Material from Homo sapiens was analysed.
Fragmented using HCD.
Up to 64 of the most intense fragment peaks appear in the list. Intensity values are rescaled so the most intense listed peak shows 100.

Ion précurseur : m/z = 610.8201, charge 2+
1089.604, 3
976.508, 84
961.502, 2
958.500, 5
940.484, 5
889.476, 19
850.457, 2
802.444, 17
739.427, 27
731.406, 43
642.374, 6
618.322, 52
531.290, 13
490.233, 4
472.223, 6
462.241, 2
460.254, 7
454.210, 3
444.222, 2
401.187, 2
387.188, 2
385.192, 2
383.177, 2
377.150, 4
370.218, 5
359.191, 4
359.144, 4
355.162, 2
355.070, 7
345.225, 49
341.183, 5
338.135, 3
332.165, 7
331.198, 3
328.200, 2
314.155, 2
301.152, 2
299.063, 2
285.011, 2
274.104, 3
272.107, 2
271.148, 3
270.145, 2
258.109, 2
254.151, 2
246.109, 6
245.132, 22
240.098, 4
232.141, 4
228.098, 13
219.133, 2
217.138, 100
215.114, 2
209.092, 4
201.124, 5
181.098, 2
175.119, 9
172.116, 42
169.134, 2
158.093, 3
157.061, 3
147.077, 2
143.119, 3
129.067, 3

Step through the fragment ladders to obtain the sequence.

With m/z 610.8201 and charge 2+, the precursor has a neutral mass of 1219.626 Da.

y ladder from the C-terminus, baseline water + proton = 19.018:
y1 175.119: +156.101 = R
y2 232.141: +57.022 = G
y3 345.225: +113.084 = L/I
y4 460.254: +115.029 = D
y5 531.290: +71.036 = A
y6 618.322: +87.032 = S
y7 731.406: +113.084 = L/I
y8 802.444: +71.038 = A
y9 889.476: +87.032 = S
y10 976.508: +87.032 = S
From: last y ion; to: whole peptide (MH+); difference: 244.12 = a gap that could be F + P, or L/I + M

The b ions, taken from the N-terminus, build up from a proton (1.007):
b2 245.132: +244.125 = a gap that could be F + P, or L/I + M
b3 332.165: +87.033 = S
b5 490.233: +158.068 = a gap that could be A + S, or G + T

Putting the steps together: {244.125}SSALSADLGR. This is not a full sequence. Read L as L or I.

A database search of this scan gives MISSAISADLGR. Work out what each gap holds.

MI weighs 244.125, for the gap of 244.125.
Whole peptide: calculated 1219.623 Da, measured 1219.626.

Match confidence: near certain, 99%
Peak annotations:
* 217.138 = a2
* 976.508 = y10
* 618.322 = y6
* 345.225 = y3
* 731.406 = y7
* 245.132 = b2
* 889.476 = y9
* 802.444 = y8
* 228.098 = int SSA-H2O
* 531.290 = y5
* 175.119 = y1
* 332.165 = b3
* 460.254 = y4
* 246.109 = int SSA
* 472.223 = b5-H2O
* 201.124 = int IS
* 958.500 = y10-H2O
* 359.191 = int ISSA
* 232.141 = y2
* 490.233 = b5
* 274.104 = int SAD
* 158.093 = y1-NH3
* 314.155 = b3-H2O
* 387.188 = int ISAD
* 401.187 = b4-H2O
* 462.241 = a5
* 215.114 = y2-NH3
* 301.152 = y6-NH3^2
* 328.200 = y3-NH3